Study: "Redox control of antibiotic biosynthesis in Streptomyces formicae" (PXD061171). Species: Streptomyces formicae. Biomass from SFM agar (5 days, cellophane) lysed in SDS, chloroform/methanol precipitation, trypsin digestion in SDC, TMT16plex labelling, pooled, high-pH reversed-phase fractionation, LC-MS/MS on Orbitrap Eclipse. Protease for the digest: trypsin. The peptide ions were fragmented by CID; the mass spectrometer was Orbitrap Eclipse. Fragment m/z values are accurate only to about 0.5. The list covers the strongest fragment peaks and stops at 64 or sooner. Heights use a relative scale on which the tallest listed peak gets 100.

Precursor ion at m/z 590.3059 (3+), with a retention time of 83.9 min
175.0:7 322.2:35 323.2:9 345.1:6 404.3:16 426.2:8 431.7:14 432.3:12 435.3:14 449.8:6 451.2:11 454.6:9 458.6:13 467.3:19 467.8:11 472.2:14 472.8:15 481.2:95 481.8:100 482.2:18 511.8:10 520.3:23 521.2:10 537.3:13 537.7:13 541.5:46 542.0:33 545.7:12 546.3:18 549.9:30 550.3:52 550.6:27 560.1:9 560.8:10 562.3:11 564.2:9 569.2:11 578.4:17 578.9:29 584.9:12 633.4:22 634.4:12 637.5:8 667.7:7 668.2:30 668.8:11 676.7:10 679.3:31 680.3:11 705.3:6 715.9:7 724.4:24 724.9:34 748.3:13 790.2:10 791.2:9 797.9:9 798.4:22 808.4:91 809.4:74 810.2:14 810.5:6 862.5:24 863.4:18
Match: (+304.21)-SGALDNVEDELFR
ID confidence: confident, 99%
Modified residues: a TMTpro tag on the N-terminus
Chemical formula: C70[13C]7H122N18[15N]2O27
Monoisotopic mass: 1767.8964 Da
Cleavages seen: 10 of 12
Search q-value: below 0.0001
From protein: ATP synthase subunit delta (atpH, A0A291QG59)
Residues: 116-128
Measured neutral mass: 1767.896 Da
Residues whose order the peaks leave open: S1-A3
Fragment ions:
175.0 7 y1
322.2 35 y2
323.2 9 ?
345.1 6 ?
404.3 16 ?
426.2 8 ?
431.7 14 b6++
432.3 12 ?
435.3 14 y3
449.8 6 ?
451.2 11 ?
454.6 9 ?
458.6 13 ?
467.3 19 ?
467.8 11 ?
472.2 14 ?
472.8 15 ?
481.2 95 ?
481.8 100 b7++
482.2 18 ?
511.8 10 y8++
520.3 23 b3
521.2 10 b3 13C
537.3 13 ?
537.7 13 ?
541.5 46 ?
542.0 33 ?
545.7 12 b8++
546.3 18 ?
549.9 30 ?
550.3 52 ?
550.6 27 ?
560.1 9 ?
560.8 10 ?
562.3 11 ?
564.2 9 y4
569.2 11 ?
578.4 17 ?
578.9 29 ?
584.9 12 ?
633.4 22 b4
634.4 12 ?
637.5 8 ?
667.7 7 ?
668.2 30 b10++
668.8 11 ?
676.7 10 ?
679.3 31 y5
680.3 11 y5 13C
705.3 6 ?
715.9 7 ?
724.4 24 b11++
724.9 34 ?
748.3 13 b5
790.2 10 ?
791.2 9 ?
797.9 9 ?
798.4 22 b12++
808.4 91 y6
809.4 74 ?
810.2 14 ?
810.5 6 ?
862.5 24 b6
863.4 18 ?